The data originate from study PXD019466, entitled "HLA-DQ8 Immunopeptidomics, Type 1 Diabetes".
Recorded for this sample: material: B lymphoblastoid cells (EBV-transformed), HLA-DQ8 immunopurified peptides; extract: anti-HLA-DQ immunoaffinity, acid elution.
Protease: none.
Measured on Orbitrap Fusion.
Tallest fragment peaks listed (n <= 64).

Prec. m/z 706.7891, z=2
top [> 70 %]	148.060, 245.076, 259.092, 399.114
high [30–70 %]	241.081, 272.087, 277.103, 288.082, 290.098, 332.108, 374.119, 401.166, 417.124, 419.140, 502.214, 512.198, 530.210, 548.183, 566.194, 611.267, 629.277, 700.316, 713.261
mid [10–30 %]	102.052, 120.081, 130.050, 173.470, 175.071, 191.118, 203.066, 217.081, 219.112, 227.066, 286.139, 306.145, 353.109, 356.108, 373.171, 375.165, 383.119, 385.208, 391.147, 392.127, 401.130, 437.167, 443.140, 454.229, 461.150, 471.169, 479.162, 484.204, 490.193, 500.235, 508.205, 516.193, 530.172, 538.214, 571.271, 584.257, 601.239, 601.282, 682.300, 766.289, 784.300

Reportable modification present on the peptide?
Negative.

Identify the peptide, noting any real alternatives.
EDGDLVAFSSDEE 99%

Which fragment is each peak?
ion	m/z
immonium F	120.08
y1-H2O	130.05
y1	148.06
int SS	175.07
int AF-CO	191.12
int SD	203.07
a2	217.08
int AF	219.11
b2-H2O	227.07
b2	245.08
y2-H2O	259.09
int SSD-H2O	272.09
y2	277.10
int GDL	286.14
int DGD	288.08
int SSD	290.10
int AFS	306.15
int SDE	332.11
y3-H2O	374.12
int GDLV	385.21
y3	392.13
b4-H2O	399.11
int DGDL	401.17
b4	417.12
int SSDE	419.14
int FSSD	437.17
y4-H2O	461.15
y4	479.16
a5	502.21
b5-H2O	512.20
b5	530.21
y5-H2O	548.18
y5	566.19
a6	601.28
b6-H2O	611.27
b6	629.28
b7-H2O	682.30
b7	700.32
y6	713.26
y7-H2O	766.29
y7	784.30

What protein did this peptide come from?
Sequestosome-1 (SQSTM1, Q13501), residues 70 to 82.